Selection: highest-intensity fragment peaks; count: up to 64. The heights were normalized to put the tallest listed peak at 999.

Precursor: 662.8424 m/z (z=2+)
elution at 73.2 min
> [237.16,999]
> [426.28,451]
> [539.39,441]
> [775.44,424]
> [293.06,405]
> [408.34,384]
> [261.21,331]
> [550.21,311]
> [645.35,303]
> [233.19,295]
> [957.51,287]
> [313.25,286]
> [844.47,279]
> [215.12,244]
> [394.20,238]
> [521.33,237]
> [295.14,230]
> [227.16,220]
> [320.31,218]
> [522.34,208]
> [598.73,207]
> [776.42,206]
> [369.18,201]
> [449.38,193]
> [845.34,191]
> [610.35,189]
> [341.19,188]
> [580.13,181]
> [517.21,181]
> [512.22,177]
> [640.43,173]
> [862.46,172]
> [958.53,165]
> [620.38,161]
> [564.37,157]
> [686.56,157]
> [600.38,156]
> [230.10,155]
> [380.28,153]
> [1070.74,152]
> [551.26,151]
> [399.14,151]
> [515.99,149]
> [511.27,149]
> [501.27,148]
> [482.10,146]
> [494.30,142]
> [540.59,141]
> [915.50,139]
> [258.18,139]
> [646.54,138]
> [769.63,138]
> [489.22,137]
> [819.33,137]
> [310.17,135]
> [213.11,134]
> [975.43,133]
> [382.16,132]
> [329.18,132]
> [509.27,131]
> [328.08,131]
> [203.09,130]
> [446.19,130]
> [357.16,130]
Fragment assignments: {"y2 +FA": 237.16, "y5 +TIL": 564.37, "y8 +PGG": 775.44, "b3 +GVY": 320.31, "b4 +E": 449.38, "b5 +T": 550.21, "b9": 862.46, "b10 +I": 975.43, "b9-H2O": 844.47, "b10-H2O": 957.51, "b5 M+1": 551.26, "y8 M+1": 776.42, "b9-H2O M+1": 845.34, "b10-H2O M+1": 958.53}
First choice: GVYETPGGTILFA, secure, 99%
Mods: none; Molecular formula: C62H93N13O19; Theoretical neutral mass: 1323.6711 Da; Mass error: -0.6 ppm; Observed mass: 1323.670 Da

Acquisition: The biological material was derived from Arabidopsis thaliana. Sample details: genotype: DCS5 overexpression (YFP tag); treatment: immunoprecipitation bait DCS5 (YFP tag). Cleavage enzyme: trypsin. Instrument: Orbitrap Fusion; fragmentation: HCD. Fragment tolerance: 0.5 m/z.